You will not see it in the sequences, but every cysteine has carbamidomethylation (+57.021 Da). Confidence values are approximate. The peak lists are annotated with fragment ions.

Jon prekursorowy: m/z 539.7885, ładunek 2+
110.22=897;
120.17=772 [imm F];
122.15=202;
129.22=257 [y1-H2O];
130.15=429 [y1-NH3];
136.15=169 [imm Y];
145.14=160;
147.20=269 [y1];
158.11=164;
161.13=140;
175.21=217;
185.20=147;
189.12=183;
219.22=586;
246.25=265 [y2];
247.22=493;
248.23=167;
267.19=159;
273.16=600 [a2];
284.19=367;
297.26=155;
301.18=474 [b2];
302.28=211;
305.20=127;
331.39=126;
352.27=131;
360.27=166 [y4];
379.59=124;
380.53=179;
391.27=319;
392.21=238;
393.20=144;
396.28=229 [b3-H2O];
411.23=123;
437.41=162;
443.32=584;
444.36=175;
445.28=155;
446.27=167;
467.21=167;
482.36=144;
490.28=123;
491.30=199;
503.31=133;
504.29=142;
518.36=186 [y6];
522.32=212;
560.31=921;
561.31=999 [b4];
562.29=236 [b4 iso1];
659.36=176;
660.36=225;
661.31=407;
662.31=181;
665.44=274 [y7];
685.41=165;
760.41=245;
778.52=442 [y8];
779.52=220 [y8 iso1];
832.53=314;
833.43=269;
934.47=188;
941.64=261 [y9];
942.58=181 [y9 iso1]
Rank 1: HYLFGTGGVK (confident, 99%)
Elemental formula: C51H75N13O13
Precursor mass error: +1.6 ppm
Share of listed intensity explained: 36%
Cleavages seen: 7 of 9
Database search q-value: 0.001
From protein: MRP protein, putative (Tb11.01.3600, Q383A7)
Protein's organism: Trypanosoma brucei
Neutral mass: 1077.562 Da
Residues the ladder does not order: G5-T6

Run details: Species of origin: Trypanosoma brucei. Biotin labelling (100 µM, 20 min), mitochondrial isolation, streptavidin bead pulldown, SDS-aided on-bead precipitation and trypsin digestion; nano-LC on a 65 cm CSH C18 column, Orbitrap Fusion Lumos, DDA with HCD and ion trap MS2. Sample conditions: strain: procyclic form 29-13; material: mitochondrial extract; extract: streptavidin pulldown of biotinylated proteins; genotype: RESC6-TurboID, RESC14 RNAi. The peptides come from proteins digested with trypsin. The spectra come from Orbitrap Fusion Lumos, and fragmentation was by HCD. Fragment m/z values are accurate only to about 0.5.